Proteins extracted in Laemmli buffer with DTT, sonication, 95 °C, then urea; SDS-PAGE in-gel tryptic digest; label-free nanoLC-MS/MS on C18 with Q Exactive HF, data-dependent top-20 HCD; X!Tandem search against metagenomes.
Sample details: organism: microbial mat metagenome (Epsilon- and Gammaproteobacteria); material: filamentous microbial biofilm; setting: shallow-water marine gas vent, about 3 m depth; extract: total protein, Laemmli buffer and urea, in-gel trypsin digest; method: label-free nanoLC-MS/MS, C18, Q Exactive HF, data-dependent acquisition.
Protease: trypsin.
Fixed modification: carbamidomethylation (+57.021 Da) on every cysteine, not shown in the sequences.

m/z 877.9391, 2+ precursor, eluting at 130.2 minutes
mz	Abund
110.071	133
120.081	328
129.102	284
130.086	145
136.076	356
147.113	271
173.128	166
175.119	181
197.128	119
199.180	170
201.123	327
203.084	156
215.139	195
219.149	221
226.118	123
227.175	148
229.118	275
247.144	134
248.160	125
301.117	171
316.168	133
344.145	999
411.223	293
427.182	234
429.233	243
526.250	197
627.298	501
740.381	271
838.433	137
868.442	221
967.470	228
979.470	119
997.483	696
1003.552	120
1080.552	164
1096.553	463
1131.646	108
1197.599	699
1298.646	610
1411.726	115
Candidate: LN[Deamidated]DLTTVEQITDYTK - near certain
Formula: C76H123N17O30
Monoisotopic mass: 1753.8622 Da
Bonds covered: 13 of 14
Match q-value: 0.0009
Residues whose order the peaks leave open: L1-N2
Peak annotations: 129.102 = y1-18, 130.086 = y1-17, 136.076 = immonium Y, 147.113 = y1, 197.128 = internal-LT-18, 201.123 = a2, 215.139 = internal-LT, 229.118 = b2, 248.160 = y2, 344.145 = b3, 411.223 = y3, 526.250 = y4, 627.298 = y5, 740.381 = y6, 868.442 = y7, 979.470 = y8-18, 997.483 = y8, 1096.553 = y9, 1197.599 = y10, 1298.646 = y11, 1411.726 = y12